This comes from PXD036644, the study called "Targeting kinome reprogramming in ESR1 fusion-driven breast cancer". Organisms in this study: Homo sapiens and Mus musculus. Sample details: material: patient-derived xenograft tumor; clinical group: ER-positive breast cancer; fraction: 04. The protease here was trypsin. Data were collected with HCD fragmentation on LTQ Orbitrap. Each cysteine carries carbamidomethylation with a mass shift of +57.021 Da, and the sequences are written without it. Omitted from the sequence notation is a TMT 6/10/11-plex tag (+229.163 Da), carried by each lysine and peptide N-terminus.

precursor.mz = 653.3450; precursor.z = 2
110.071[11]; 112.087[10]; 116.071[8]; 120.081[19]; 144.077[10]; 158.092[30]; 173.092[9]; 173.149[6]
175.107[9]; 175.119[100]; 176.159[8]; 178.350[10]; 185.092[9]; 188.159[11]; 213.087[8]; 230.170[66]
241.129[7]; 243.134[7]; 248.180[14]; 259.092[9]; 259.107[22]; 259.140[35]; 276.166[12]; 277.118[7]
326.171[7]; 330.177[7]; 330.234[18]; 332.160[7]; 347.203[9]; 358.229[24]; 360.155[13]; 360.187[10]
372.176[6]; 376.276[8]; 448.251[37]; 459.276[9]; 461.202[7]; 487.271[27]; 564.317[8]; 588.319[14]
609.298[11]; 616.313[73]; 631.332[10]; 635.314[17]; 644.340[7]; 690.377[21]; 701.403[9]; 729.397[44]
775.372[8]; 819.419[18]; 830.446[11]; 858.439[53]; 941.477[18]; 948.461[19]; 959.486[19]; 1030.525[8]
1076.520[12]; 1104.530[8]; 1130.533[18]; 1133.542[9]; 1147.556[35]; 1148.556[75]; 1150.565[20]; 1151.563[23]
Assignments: 175.119 -> y1 +R | 276.166 -> y2 +T | 347.203 -> y3 +A | 448.251 -> y4 +T | 690.377 -> y6 +LE | 819.419 -> y7 +E | 948.461 -> y8 +E | 358.229 -> b1 +Q | 487.271 -> b2 +E | 616.313 -> b3 +E | 729.397 -> b4 +L | 858.439 -> b5 +E | 959.486 -> b6 +T | 1030.525 -> b7 +A | 158.092 -> y1-NH3 | 259.140 -> y2-NH3 | 330.177 -> y3-NH3 | 941.477 -> b6-H2O | 330.234 -> a1 | 459.276 -> a2 | 588.319 -> a3 | 701.403 -> a4 | 830.446 -> a5 | 644.340 -> precursor-H2O(2+) | 173.092 -> internal TA | 243.134 -> internal EL | 259.092 -> internal EE | 372.176 -> internal EEL | 112.087 -> immonium R-NH3 | 230.170 -> intact tag
Top candidate: QEELETATR, probability 99%
Elemental formula: C51[13C]4H93N14[15N]O21
Theoretical neutral mass: 1304.6775 Da
Precursor mass error: -1.6 ppm
Share of listed intensity explained: 61%
Backbone bonds with an ion: 8 of 8
Order not fixed by the main ion series: none